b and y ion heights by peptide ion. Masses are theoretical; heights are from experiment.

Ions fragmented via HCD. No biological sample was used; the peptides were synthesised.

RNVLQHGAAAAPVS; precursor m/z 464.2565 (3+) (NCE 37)
- [106.050, 10%] [y1]
- [302.171, 1%] [y3]
- [374.714, 12%] [b6^2]
- [403.225, 46%] [b7^2]
- [438.744, 69%] [b8^2]
- [474.262, 100%] [b9^2]
- [483.304, 3%] [b4]
- [509.781, 53%] [b10^2]
- [545.299, 10%] [b11^2]
- [611.362, 10%] [b5]
- [748.421, 3%] [b6]

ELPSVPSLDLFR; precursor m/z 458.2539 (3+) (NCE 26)
- [175.119, 23%] [y1]
- [218.139, 14%] [y3^2]
- [243.134, 35%] [b2]
- [275.653, 11%] [y4^2]
- [322.187, 51%] [y2]
- [424.237, 12%] [y7^2]
- [435.271, 60%] [y3]
- [473.771, 11%] [y8^2]
- [550.298, 100%] [y4]
- [565.814, 29%] [y10^2]
- [750.414, 11%] [y6]
- [847.467, 88%] [y7]
- [946.536, 8%] [y8]
- [1033.568, 8%] [y9]

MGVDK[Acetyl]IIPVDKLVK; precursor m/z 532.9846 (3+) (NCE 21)
- [147.113, 2%] [y1]
- [189.069, 5%] [b2]
- [244.184, 1%] [y4^2]
- [288.138, 2%] [b3]
- [343.681, 5%] [b6^2]
- [399.758, 34%] [y7^2]
- [400.223, 5%] [b7^2]
- [403.165, 2%] [b4]
- [456.300, 5%] [y8^2]
- [573.270, 6%] [b5]
- [597.895, 4%] [y10^2]
- [602.387, 2%] [y5]
- [655.408, 15%] [y11^2]
- [676.386, 1%] [b12^2]
- [686.354, 48%] [b6]
- [701.456, 2%] [y6]
- [704.942, 16%] [y12^2]
- [733.453, 100%] [y13^2]
- [798.508, 71%] [y7]
- [911.592, 3%] [y8]

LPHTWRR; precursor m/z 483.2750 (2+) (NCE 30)
- [175.119, 47%] [y1]
- [348.203, 13%] [b3]
- [378.207, 80%] [y5^2]
- [426.733, 100%] [y6^2]
- [755.406, 20%] [y5]
- [791.431, 20%] [b6]

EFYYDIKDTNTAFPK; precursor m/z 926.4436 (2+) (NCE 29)
- [147.113, 6%] [y1]
- [244.166, 100%] [y2]
- [277.118, 27%] [b2]
- [391.234, 20%] [y3]
- [440.182, 19%] [b3]
- [462.271, 4%] [y4]
- [511.269, 2%] [y9^2]
- [563.319, 3%] [y5]
- [567.811, 6%] [y10^2]
- [603.245, 3%] [b4]
- [625.325, 4%] [y11^2]
- [677.362, 3%] [y6]
- [695.812, 2%] [b11^2]
- [706.856, 20%] [y12^2]
- [718.272, 14%] [b5]
- [788.388, 27%] [y13^2]
- [831.356, 8%] [b6]
- [861.922, 8%] [y14^2]
- [893.436, 25%] [y8]
- [1021.531, 35%] [y9]
- [1074.478, 5%] [b8]
- [1134.615, 19%] [y10]
- [1249.642, 21%] [y11]
- [1289.568, 1%] [b10]
- [1412.706, 11%] [y12]
- [1461.653, 4%] [b12]
- [1575.769, 3%] [y13]
- [1608.722, 8%] [b13]

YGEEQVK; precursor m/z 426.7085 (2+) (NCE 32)
- [147.113, 21%] [y1]
- [221.092, 21%] [b2]
- [246.181, 25%] [y2]
- [350.135, 5%] [b3]
- [374.240, 11%] [y3]
- [479.177, 3%] [b4]
- [503.282, 19%] [y4]
- [607.236, 2%] [b5]
- [632.325, 19%] [y5]
- [689.346, 100%] [y6]

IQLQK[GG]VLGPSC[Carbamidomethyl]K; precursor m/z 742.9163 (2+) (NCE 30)
- [147.113, 6%] [y1]
- [242.150, 81%] [b2]
- [307.143, 12%] [y2]
- [355.234, 16%] [b3]
- [394.175, 4%] [y3]
- [483.293, 7%] [b4]
- [491.228, 32%] [y4]
- [501.774, 2%] [y8^2]
- [548.250, 100%] [y5]
- [565.803, 6%] [y9^2]
- [622.345, 29%] [y10^2]
- [661.334, 61%] [y6]
- [760.402, 42%] [y7]
- [824.499, 10%] [b6]
- [937.583, 15%] [b7]
- [994.604, 5%] [b8]
- [1002.540, 41%] [y8]
- [1130.599, 27%] [y9]
- [1243.683, 60%] [y10]